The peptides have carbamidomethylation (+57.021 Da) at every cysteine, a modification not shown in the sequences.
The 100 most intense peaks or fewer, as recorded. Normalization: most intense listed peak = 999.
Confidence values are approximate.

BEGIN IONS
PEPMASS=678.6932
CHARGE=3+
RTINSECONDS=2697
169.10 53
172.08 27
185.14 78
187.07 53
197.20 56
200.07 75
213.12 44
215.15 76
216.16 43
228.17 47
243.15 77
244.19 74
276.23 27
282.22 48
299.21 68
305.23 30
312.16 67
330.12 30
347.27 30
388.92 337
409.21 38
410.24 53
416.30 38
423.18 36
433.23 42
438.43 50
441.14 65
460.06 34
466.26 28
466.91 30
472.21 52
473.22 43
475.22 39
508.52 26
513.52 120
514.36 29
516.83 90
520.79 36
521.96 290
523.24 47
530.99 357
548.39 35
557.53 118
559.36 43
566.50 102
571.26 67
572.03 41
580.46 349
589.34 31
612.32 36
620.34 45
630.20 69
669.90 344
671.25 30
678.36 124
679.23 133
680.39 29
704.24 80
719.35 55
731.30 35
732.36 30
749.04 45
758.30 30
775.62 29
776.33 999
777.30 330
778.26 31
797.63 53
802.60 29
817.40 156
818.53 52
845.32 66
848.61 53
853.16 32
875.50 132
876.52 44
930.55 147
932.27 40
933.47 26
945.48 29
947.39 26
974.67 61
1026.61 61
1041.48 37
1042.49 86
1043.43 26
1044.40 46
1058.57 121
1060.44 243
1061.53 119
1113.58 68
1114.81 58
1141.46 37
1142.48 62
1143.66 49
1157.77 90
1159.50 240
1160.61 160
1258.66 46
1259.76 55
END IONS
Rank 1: DPVEPHGISQVVPVFQSAK, 0.99
Mods: none | Monoisotopic mass: 2033.0582 Da | Explained intensity: 51% | Species: Homo sapiens | Neutral mass: 2033.058 Da | Stretches of unproven order: D1-P2, H6-I8, P13-F15, S17-K19
Fragment assignments: 776.33 (y_7), 530.99 (b_10++), 580.46 (b_11++ or y_5), 388.92 (y_7++), 777.30 (y_7 isotope), 521.96 (b_10-H2O++), 1060.44 (b_10), 1159.50 (b_11), 1160.61 (b_11 isotope), 817.40 (a_8), 875.50 (y_8), 1061.53 (b_10 isotope), 1042.49 (b_10-H2O), 704.24 (a_7), 312.16 (b_3), 845.32 (b_8), 441.14 (b_4), 1258.66 (b_12), 749.04 (y_14++), 876.52 (y_8 isotope), 213.12 (b_2), 433.23 (y_4), 932.27 (b_9), 305.23 (y_3), 1043.43 (b_10-H2O isotope)

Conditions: Species listed for the study: Homo sapiens and Human coronavirus OC43. Sample conditions: strain: HEK293; material: cells. Peptides were generated by digestion with trypsin. Data were collected with HCD fragmentation on Orbitrap Fusion Lumos. Fragment tolerance: 0.5 m/z.